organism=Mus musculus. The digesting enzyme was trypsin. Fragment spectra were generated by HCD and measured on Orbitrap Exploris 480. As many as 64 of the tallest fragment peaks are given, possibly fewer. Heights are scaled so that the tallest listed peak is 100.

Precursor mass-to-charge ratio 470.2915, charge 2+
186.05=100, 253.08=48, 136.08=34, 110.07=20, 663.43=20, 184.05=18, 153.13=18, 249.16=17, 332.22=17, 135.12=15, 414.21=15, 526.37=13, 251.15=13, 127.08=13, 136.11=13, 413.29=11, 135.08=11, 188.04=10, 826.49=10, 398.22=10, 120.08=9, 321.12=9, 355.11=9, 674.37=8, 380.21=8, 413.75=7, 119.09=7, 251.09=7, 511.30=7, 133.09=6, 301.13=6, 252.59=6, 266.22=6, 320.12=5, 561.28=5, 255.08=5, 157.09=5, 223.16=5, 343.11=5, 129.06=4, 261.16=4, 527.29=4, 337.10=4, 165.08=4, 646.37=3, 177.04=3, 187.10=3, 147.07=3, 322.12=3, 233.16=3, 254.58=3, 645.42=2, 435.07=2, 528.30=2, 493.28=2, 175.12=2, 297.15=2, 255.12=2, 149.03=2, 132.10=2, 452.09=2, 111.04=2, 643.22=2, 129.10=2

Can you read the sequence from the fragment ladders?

The uncharged mass of the precursor at m/z 470.2915 (2+) is 938.568 Da.

y series, reading in from the C-terminus, initial value water plus a proton (19.018):
y1 153.13: +134.11 = K(+6.02)
y2 266.22: +113.09 = L/I
y3 413.29: +147.07 = F
y4 526.37: +113.08 = L/I
y5 663.43: +137.06 = H
y6 826.49: +163.06 = Y
What is left from the last y ion to MH+: 113.09 = L/I

b-ion ladder, read starting at the N-terminus, from a single proton (1.007):
b 414.21: +413.20 = a stretch that the mass alone does not identify
b 674.37: +260.16 = a gap, perhaps F + L/I
MH+ minus water minus the last b ion: 247.20 = a stretch that the mass alone does not identify

LYHLFLK[+6.0201], calculated mass 938.569 Da, is the peptide that was matched. The masses do not tell L from I, so that choice is not read from the ladders.

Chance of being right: 99%
Explained peaks:
mz,ion
110.07,H immonium
120.08,F immonium
135.12,y1-H2O
136.08,Y immonium
136.11,y1-NH3
153.13,y1
249.16,a2
266.22,y2
332.22,y5++
398.22,int HLF
413.29,y3
413.75,y6++
414.21,b3
511.30,int HLFL
526.37,y4
561.28,int YHLF
646.37,a5
663.43,y5
674.37,b5
826.49,y6